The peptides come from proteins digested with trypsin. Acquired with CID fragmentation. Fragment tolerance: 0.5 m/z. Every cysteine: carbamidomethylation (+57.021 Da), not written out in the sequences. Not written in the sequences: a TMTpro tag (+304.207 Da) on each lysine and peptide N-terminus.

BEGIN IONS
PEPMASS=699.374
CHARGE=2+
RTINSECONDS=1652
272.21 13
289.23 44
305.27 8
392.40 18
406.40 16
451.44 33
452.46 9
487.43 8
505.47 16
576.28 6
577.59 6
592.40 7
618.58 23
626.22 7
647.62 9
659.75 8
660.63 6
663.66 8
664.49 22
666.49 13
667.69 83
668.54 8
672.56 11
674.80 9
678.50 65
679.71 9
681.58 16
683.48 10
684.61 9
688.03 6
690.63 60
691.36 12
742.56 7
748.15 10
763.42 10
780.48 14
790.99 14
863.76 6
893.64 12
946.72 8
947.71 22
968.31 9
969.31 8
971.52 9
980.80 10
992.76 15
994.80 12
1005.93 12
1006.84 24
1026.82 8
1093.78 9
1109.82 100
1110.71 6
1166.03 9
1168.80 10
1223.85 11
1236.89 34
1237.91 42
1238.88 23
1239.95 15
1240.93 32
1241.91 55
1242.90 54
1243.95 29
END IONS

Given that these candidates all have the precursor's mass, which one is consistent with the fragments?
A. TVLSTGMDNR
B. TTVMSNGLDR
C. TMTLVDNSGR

It's A: TVLSTGMDNR.

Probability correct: 99%
Fragment assignments: 272.21 (y2-NH3); 289.23 (y2); 406.40 (b1); 487.43 (b2-H2O); 505.47 (b2); 592.40 (y5); 618.58 (b3); 690.63 (parent-H2O^2+); 763.42 (y7-NH3); 780.48 (y7); 863.76 (b6); 893.64 (y8); 992.76 (y9); 994.80 (b7); 1109.82 (b8); 1110.71 (b8 isotope); 1223.85 (b9)